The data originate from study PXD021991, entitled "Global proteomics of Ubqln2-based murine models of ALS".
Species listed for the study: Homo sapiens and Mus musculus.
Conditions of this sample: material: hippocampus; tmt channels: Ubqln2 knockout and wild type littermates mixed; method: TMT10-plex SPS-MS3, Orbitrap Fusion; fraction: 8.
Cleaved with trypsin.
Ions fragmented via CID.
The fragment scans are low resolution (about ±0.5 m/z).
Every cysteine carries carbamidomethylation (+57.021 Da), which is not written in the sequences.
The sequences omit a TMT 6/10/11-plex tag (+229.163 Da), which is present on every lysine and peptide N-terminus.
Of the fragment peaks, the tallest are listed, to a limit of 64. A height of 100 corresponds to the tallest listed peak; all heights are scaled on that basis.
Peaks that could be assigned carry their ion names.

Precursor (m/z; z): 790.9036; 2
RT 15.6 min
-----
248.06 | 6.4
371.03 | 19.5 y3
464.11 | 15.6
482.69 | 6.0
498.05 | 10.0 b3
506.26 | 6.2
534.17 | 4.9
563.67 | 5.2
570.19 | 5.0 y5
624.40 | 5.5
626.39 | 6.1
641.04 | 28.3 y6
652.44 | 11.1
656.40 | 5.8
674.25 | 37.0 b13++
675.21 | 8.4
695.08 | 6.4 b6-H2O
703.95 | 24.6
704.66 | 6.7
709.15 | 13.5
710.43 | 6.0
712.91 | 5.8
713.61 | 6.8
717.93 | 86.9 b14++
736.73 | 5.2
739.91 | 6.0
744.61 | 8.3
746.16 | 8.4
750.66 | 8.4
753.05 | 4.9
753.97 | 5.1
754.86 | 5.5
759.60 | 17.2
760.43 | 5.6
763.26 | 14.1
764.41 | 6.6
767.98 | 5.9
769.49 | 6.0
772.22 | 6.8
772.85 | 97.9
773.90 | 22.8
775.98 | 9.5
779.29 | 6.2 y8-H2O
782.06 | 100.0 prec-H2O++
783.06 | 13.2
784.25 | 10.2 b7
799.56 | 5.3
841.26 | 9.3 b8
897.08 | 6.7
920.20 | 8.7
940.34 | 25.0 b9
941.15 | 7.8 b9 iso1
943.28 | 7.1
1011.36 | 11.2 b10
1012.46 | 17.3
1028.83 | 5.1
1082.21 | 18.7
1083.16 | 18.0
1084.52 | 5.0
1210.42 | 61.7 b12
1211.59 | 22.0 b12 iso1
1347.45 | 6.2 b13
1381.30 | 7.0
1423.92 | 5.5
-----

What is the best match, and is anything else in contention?
  GPNGASAGVAAQHSQ, probability 0.99

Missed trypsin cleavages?
Zero.

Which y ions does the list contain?
y3, y5 and y6.